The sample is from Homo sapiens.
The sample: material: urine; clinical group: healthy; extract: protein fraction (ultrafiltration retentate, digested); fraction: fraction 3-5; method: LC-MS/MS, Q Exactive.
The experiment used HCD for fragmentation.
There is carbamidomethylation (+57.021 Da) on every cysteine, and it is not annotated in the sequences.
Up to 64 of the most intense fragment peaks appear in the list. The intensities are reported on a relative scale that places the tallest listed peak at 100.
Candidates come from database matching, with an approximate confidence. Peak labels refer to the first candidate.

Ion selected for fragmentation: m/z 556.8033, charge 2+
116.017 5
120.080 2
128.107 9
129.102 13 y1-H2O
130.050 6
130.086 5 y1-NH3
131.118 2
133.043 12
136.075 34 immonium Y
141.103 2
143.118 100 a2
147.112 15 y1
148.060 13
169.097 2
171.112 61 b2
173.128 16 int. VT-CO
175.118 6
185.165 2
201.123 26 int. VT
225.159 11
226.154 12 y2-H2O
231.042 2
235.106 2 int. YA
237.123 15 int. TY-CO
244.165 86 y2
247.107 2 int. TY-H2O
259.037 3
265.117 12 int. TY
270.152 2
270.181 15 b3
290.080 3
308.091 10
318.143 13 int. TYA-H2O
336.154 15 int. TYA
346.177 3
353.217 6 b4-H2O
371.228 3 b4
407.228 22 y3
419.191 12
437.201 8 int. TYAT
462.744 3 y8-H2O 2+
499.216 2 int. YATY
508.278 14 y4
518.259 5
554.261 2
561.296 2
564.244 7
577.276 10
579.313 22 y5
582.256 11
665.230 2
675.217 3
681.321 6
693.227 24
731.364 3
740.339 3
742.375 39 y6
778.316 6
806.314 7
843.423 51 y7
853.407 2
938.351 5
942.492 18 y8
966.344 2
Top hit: GLVTYATYPK, very strong, 99%
PTMs: none
Formula: C53H81N11O15
Cleavages seen: 8 of 9
Protein: Complement factor B (CFB, P00751)
Precursor neutral mass: 1111.592 Da
Order not shown by the fragments: G1-L2